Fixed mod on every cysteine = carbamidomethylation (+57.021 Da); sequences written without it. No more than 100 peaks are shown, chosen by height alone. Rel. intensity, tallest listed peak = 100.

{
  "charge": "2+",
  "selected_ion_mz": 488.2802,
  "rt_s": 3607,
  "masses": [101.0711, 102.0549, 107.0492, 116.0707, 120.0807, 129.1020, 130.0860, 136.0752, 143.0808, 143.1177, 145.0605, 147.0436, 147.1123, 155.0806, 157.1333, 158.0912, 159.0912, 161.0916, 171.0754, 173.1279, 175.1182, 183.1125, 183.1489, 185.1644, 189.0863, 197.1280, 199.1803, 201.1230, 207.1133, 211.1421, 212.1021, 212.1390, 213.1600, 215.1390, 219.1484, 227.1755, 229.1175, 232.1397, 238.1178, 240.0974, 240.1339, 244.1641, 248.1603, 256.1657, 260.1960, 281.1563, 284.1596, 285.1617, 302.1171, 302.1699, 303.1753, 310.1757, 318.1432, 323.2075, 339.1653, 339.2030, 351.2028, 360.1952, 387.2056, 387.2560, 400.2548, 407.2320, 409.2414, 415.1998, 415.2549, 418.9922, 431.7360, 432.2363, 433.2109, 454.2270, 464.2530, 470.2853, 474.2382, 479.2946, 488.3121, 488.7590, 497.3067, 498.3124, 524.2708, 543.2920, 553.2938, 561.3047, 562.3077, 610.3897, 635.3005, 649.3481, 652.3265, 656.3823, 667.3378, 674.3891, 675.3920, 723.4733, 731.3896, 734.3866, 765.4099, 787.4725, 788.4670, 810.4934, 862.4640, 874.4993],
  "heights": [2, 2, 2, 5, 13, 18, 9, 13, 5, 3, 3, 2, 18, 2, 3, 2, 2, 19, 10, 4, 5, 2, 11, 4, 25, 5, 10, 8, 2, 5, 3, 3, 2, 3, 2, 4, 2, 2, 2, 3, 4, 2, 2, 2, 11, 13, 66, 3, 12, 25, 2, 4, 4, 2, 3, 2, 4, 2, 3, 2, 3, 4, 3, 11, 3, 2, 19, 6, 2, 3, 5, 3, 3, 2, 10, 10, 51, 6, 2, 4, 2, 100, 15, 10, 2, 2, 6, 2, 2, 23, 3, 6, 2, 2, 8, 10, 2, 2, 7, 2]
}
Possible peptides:
1. TSLLPGM[+15.9949]LK	confident
PTMs: oxidation on M7; Calculated monoisotopic mass: 974.5471 Da; Cleavages seen: 8 of 8; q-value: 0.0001; Protein match: phenylalanine--tRNA ligase (AXG93_3340s1210, A0A176VSH9); Taxon: Marchantia polymorpha; Precursor neutral mass: 974.546 Da
Interpreted peaks: 147.11 y1+ | 260.20 y2+ | 407.23 y3+ | 464.25 y4+ | 561.30 y5+ | 281.16 y5++ | 674.39 y6+ | 787.47 y7+ | 874.50 y8+ | 189.09 b2+ | 302.17 b3+ | 415.25 b4+ | 129.10 y1-H2O+ | 130.09 y1-NH3+ | 400.25 y4-CH4SO+ | 497.31 y5-CH4SO+ | 610.39 y6-CH4SO+ | 723.47 y7-CH4SO+ | 171.08 b2-H2O+ | 284.16 b3-H2O+ | 161.09 a2+ | 387.26 a4+ | 155.08 PG internal | 173.13 SL-CO internal | 183.11 SL-H2O internal | 183.15 LP-CO internal | 199.18 LL-CO internal | 201.12 SL internal | 211.14 LP internal | 227.18 LL internal | 302.12 PGM[+15.9949] internal | 415.20 LPGM[+15.9949] internal | 285.16 b3-H2O+ isotope | 303.18 b3+ isotope | 498.31 y5-CH4SO+ isotope | 562.31 y5+ isotope | 675.39 y6+ isotope

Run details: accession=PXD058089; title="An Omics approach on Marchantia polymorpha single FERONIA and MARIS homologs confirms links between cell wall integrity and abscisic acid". The sample was obtained from Marchantia polymorpha. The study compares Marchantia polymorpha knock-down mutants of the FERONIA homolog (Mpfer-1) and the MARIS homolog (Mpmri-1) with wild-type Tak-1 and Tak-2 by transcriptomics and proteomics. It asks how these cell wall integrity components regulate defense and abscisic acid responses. Conditions of this sample: run type: fraction series; material: thallus with rhizoids; pooled conditions: Tak-1, Tak-2, Mpfer-1, Mpmri-1; extract: strong cation exchange fractionation; fraction: SCX fraction 5. The peptides come from proteins digested with trypsin. For these measurements the instrument was Q Exactive Plus and fragmentation was done by HCD.